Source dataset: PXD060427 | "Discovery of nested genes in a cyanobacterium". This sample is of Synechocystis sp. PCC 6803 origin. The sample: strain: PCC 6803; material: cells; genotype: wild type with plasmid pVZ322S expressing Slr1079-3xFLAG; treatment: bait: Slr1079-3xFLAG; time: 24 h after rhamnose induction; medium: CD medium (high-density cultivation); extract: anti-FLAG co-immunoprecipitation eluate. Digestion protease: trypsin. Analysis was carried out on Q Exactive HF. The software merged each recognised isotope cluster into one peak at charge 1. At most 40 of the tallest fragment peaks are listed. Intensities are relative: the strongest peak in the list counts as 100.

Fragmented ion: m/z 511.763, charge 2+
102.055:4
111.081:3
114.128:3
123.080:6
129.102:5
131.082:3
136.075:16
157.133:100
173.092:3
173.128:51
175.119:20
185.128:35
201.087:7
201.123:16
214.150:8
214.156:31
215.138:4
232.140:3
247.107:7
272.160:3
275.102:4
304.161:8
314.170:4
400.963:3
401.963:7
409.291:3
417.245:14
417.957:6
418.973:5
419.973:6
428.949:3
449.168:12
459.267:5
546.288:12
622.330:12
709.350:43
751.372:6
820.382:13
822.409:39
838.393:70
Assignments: 175.119 y1+ +R, 304.161 y2+ +E, 417.245 y3+ +I, 546.288 y4+ +E, 709.350 y5+ +Y, 838.393 y6+ +E, 185.128 b2+ +AI, 314.170 b3+ +E, 820.382 y6-H2O+, 157.133 a2+, 102.055 E immonium, 136.075 Y immonium
Ranked matches:
1. AIEYEIER 0.99
Elemental formula: C45H71N11O16
Explained intensity: 56%
Bonds covered: 6 of 7
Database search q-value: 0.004
Source protein: Aspartyl/glutamyl-tRNA(Asn/Gln) amidotransferase subunit B (gatB, P74215)
Species: Synechocystis sp.
Measured neutral mass: 1021.511 Da
Order taken from the database: A1-I2